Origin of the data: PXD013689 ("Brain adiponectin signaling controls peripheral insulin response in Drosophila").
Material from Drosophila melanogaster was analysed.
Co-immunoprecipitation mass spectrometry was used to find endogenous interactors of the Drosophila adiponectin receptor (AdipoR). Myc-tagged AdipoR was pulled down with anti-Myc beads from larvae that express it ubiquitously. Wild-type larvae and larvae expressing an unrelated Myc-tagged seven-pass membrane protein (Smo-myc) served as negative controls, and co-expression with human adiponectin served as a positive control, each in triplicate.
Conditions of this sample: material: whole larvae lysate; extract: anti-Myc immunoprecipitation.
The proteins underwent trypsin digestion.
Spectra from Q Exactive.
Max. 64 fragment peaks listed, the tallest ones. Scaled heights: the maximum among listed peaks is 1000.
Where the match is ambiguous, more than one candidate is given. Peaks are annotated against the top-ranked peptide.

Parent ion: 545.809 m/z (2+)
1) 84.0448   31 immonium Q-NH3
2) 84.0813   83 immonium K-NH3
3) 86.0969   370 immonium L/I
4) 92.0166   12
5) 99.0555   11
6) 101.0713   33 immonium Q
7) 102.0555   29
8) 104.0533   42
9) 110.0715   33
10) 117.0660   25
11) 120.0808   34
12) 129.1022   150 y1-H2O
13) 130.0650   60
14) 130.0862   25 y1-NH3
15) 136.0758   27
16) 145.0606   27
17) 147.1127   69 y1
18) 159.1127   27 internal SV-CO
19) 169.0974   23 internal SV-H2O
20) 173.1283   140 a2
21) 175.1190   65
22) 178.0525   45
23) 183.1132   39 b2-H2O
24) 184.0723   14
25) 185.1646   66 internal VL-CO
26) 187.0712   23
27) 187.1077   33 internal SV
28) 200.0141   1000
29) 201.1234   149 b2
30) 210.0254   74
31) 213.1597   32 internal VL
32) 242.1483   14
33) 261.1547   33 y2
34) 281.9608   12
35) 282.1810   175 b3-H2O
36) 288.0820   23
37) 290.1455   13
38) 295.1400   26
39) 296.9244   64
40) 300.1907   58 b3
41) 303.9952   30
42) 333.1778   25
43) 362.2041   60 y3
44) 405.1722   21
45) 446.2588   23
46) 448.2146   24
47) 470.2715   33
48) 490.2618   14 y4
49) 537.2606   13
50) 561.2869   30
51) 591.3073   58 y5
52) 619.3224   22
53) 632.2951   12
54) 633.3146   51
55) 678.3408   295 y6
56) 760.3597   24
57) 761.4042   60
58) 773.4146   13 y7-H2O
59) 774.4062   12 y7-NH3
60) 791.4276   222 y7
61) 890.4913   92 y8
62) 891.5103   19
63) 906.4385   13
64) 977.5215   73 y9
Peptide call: LSVLSTQTNK - 0.99
PTMs: none
Molecular formula: C46H83N13O17
Theoretical neutral mass: 1089.6030 Da
Intensity explained: 53%
Bonds covered: 9 of 9
Organism: Drosophila melanogaster
Order taken from the database: none